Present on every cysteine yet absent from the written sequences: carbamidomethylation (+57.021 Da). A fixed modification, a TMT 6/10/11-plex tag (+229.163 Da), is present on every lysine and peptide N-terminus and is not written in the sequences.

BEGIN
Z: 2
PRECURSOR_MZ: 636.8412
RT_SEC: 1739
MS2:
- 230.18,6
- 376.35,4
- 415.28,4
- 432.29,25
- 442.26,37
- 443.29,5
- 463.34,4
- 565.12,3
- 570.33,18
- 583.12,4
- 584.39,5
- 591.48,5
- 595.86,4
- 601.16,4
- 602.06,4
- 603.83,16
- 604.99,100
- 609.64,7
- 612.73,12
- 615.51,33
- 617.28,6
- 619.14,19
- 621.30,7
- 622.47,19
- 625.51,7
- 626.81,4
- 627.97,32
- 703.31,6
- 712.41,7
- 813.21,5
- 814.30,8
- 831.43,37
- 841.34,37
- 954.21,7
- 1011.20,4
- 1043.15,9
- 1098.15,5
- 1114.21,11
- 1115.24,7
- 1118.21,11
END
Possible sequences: {"PDQAAEIGSR": "firm, 99%"}
Monoisotopic mass: 1271.6673 Da; Explained intensity: 38%; Observed mass: 1271.668 Da
Interpreted peaks: y4-NH3 = 415.28, y4 = 432.29, b2 = 442.26, b2 M+1 = 443.29, b3 = 570.33, prec-H2O^2+ = 627.97, y7 = 703.31, b5 = 712.41, y8 = 831.43, b6 = 841.34

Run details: This sample is of Homo sapiens origin. The sample: run type: fraction series; material: hiPSC-derived pancreatic endocrine cells and adult pancreatic islets (mixed in TMT pool); extract: basic pH reversed-phase peptide fraction. Protease: trypsin. These are CID spectra acquired on Orbitrap Fusion. Fragments were measured at unit resolution, so match them within 0.5 m/z.